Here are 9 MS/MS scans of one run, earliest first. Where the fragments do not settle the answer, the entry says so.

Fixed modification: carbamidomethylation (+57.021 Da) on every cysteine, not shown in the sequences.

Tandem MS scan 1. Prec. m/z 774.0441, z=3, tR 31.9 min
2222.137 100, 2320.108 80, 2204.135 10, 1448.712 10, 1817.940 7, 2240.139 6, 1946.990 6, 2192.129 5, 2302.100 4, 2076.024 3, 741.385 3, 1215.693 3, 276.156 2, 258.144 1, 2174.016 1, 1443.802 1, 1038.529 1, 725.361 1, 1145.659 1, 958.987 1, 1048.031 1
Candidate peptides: {"IARPIRPS(ph)PASSVESATDEEK": "40%", "IARPIRPSPASS(ph)VESATDEEK": "15%", "IARPIRPSPAS(ph)SVESATDEEK": "15%", "IARPIRPSPASSVES(ph)ATDEEK": "10%"}
Interpreted peaks, assuming the first:
258.144: y2-H2O
276.156: y2
741.385: precursor-H3PO4+++
1038.529: b20-H3PO4++
1215.693: b12-H3PO4
1443.802: b14-H3PO4
1817.940: b18-H3PO4
1946.990: b19-H3PO4
2076.024: b20-H3PO4
2174.016: b20
2320.108: precursor

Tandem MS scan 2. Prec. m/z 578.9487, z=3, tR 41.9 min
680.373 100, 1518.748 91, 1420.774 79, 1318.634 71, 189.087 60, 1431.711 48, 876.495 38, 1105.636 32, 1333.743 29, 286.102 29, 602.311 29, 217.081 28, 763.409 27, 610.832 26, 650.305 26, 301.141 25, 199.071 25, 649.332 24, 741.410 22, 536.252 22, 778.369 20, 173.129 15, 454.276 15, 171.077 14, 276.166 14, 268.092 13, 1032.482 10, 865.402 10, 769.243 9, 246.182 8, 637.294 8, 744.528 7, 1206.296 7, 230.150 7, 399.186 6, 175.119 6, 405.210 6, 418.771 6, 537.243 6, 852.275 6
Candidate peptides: {"DTSLDTKLT(ph)PEAHVK": "99%"}
Elemental formula: C71H120N19O29P; Matched intensity: 73%
Interpreted peaks:
189.087: a2
199.071: b2-H2O
217.081: b2
230.150: internal TK
246.182: y2
286.102: b3-H2O
399.186: b4-H2O
454.276: y4
602.311: y10++
610.832: y11-H3PO4++
680.373: y6
763.409: y7-H3PO4
876.495: y8-H3PO4
1105.636: y10-H3PO4
1318.634: y11
1333.743: y12-H3PO4
1420.774: y13-H3PO4
1431.711: y12
1518.748: y13

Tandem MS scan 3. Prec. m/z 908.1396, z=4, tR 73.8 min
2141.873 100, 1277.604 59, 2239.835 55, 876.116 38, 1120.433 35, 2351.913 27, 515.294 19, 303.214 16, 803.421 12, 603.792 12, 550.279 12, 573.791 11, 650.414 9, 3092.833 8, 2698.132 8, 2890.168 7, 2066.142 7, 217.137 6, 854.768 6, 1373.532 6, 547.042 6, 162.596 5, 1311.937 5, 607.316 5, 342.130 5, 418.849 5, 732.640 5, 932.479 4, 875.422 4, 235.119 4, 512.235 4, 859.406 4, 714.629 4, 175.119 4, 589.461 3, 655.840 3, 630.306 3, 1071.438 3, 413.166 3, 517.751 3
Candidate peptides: {"MLPHAPGVQM(ox)QAIPEDAVQEDS(ph)GDEEEDPDKR": "90%"}
Elemental formula: C146H230N41O61PS2; Matched intensity: 67%
Interpreted peaks:
175.119: y1
217.137: a2
235.119: internal PH
303.214: y2
342.130: internal PED
413.166: internal PEDA
512.235: internal PEDAV
515.294: y4
550.279: b5
603.792: b11++
630.306: b12-H2O++
803.421: b8
1071.438: y19-H3PO4++
1120.433: y19++
1277.604: b12
1373.532: y12-H3PO4
2141.873: y19-H3PO4
2239.835: y19

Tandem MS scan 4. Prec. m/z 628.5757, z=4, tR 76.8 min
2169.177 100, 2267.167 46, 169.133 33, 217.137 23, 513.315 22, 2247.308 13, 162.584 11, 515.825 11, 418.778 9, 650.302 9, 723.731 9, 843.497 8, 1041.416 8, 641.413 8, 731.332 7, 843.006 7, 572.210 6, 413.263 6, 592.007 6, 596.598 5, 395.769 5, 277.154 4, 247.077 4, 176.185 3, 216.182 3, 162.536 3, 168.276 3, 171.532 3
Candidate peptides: {"IMGPNFS(ph)PGKKEDLYLKPIQR": "90%"}
Elemental formula: C111H180N29O33PS; Matched intensity: 59%
Interpreted peaks:
217.137: a2
277.154: internal LY
513.315: y4
515.825: y8++
641.413: y5
843.006: y14++
2169.177: y19-H3PO4
2267.167: y19

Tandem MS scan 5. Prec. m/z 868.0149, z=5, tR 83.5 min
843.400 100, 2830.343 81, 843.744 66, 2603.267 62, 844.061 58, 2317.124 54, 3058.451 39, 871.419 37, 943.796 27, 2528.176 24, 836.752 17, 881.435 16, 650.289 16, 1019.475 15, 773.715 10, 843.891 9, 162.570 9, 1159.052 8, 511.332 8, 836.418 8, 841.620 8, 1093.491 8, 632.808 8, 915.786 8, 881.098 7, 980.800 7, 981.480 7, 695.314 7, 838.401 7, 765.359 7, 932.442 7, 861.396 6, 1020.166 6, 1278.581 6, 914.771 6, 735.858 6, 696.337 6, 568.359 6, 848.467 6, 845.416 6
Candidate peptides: {"RLQLGTS(ph)QEGQTQSTLPNPCHGHLLLPEGDEDESSLRR": "45%", "RLQLGT(ph)SQEGQTQSTLPNPCHGHLLLPEGDEDESSLRR": "40%"}
Interpreted peaks, assuming the first:
511.332: b4
568.359: b5
695.314: y12++
836.418: b7
843.400: y22+++
845.416: y7-NH3
881.098: y23+++
881.435: y23+++ isotope
914.771: y24+++
943.796: y25+++
1020.166: y27+++
1093.491: b9
1159.052: y20++
1278.581: b11
2317.124: y20
2528.176: y22
3058.451: y27

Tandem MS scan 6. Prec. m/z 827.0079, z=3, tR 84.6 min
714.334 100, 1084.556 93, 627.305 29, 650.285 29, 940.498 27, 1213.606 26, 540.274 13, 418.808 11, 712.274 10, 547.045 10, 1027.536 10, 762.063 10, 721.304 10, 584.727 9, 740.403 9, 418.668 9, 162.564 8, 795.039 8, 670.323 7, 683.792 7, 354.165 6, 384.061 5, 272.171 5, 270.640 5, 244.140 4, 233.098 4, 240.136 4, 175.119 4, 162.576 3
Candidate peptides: {"RSS(ph)AGS(ph)LDSNMEGSIISSPHMR": "50%", "RS(ph)S(ph)AGSLDSNMEGSIISSPHMR": "15%", "RS(ph)SAGS(ph)LDSNMEGSIISSPHMR": "15%", "RSS(ph)AGSLDS(ph)NMEGSIISSPHMR": "5%"}
Interpreted peaks, assuming the first:
175.119: y1
244.140: b2
270.640: y4++
418.668: b8-H3PO4++
540.274: y4
584.727: b11-H3PO4++
627.305: y5
714.334: y6
721.304: b7-H3PO4
940.498: y8
1027.536: y9
1084.556: y10
1213.606: y11

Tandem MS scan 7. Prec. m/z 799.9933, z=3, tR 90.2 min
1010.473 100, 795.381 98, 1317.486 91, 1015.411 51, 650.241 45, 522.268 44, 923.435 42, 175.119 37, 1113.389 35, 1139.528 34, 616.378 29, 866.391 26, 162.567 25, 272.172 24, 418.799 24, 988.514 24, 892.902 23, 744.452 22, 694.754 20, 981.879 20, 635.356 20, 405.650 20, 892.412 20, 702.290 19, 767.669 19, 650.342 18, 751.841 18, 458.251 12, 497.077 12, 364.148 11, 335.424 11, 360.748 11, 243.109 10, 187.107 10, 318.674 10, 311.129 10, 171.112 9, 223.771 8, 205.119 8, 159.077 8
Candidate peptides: {"RSHS(ph)FDMGDFGASQCLSYPR": "50%", "RS(ph)HSFDMGDFGASQCLSYPR": "50%"}
Interpreted peaks, assuming the first:
159.077: internal AS
175.119: y1
272.172: y2
405.650: b6++
522.268: y4
635.356: y5
650.241: b11-H2O++
694.754: b12++
795.381: y6
923.435: y7
1010.473: y8
1015.411: b9-H3PO4
1113.389: b9
1317.486: b11

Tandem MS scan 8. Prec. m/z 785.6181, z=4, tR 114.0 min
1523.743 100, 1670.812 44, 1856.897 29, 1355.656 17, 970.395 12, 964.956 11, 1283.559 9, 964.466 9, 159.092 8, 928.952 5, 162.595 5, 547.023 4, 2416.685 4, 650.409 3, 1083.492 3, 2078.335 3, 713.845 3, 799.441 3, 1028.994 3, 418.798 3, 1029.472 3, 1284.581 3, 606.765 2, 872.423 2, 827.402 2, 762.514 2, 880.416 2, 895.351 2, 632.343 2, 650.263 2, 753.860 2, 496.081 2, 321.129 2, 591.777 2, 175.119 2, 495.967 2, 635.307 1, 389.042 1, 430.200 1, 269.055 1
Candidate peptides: {"RAS(ph)VSSSSAGLEAWFPAPGSAEDEPELRR": "40%", "RASVS(ph)SSSAGLEAWFPAPGSAEDEPELRR": "25%", "RASVSS(ph)SSAGLEAWFPAPGSAEDEPELRR": "15%"}
Interpreted peaks, assuming the first:
159.092: imm W
175.119: y1
606.765: b12++
650.263: b6-H2O
713.845: y13++
753.860: y14-NH3++
799.441: y6
827.402: y15-NH3++
872.423: b10-H3PO4
928.952: y16++
964.466: y17++
970.395: b10
1028.994: y18++
1083.492: b11
1283.559: b13
1355.656: y12
1523.743: y14
1670.812: y15
1856.897: y16

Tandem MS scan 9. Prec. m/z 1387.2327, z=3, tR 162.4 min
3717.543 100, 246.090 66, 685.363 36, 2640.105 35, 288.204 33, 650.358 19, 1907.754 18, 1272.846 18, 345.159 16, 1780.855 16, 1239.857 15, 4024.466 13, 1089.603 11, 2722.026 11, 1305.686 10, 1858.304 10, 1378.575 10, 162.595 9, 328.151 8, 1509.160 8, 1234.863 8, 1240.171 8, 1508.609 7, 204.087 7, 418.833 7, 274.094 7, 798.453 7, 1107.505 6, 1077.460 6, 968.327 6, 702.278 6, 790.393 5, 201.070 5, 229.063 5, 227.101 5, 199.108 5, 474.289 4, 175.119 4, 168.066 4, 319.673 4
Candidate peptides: {"MNVPETMNEFLDMS(ph)DDEGEDAMTGDTDKYLGPQDLR": "75%", "MNVPET(ph)MNEFLDMSDDEGEDAMTGDTDKYLGPQDLR": "10%"}
Interpreted peaks, assuming the first:
175.119: y1
199.108: internal PE-CO
227.101: internal PE
229.063: b2-NH3
246.090: b2
288.204: y2
328.151: internal PET
345.159: b3
685.363: y6
702.278: internal PETMNE
798.453: y7
1089.603: y9
1305.686: y11
1378.575: y25-H3PO4++
1780.855: y16
3717.543: y33-H3PO4

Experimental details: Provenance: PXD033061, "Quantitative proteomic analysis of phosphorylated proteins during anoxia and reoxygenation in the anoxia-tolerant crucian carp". The sample under study is from Carassius carassius. The sample: material: brain; extract: phosphopeptides (TiO2 enrichment). Digestion: trypsin. The measurements were made on Q Exactive.